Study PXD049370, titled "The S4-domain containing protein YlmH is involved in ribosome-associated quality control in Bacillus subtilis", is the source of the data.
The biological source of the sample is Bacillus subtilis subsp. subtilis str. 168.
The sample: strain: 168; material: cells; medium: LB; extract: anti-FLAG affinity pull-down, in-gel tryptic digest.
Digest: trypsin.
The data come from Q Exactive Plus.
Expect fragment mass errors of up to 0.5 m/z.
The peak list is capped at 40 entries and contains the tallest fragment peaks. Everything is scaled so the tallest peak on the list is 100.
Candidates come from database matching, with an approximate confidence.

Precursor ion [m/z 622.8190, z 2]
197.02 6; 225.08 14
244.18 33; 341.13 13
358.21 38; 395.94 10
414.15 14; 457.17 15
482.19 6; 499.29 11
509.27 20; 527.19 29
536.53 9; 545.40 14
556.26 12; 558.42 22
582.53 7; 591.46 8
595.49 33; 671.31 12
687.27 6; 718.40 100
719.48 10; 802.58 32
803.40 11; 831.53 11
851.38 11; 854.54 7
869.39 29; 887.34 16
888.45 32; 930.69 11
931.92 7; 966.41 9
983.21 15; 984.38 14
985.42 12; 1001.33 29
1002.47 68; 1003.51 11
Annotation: 244.18 (y2 +PK), 358.21 (y3 +N), 558.42 (y5 +SL), 718.40 (y6 +C[Carbamidomethyl]), 831.53 (y7 +I), 888.45 (y8 +G), 1002.47 (y9 +N), 545.40 (y10^2 +S), 414.15 (b4), 527.19 (b5 +I), 687.27 (b6 +C[Carbamidomethyl]), 887.34 (b8 +SL), 1001.33 (b9 +N), 341.13 (y3-NH3), 225.08 (b2-H2O), 509.27 (b5-H2O), 869.39 (b8-H2O), 499.29 (a5), 719.48 (y6 iso1), 1003.51 (y9 iso1)
Peptide call: [Acetyl]-LSNGIC[Carbamidomethyl]SLNPK (prob. 90%)
Theoretical neutral mass: 1243.6231 Da
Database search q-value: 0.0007
Organism: Bacillus subtilis
Neutral mass: 1243.623 Da
Residues the ladder does not order: S7-L8, P10-K11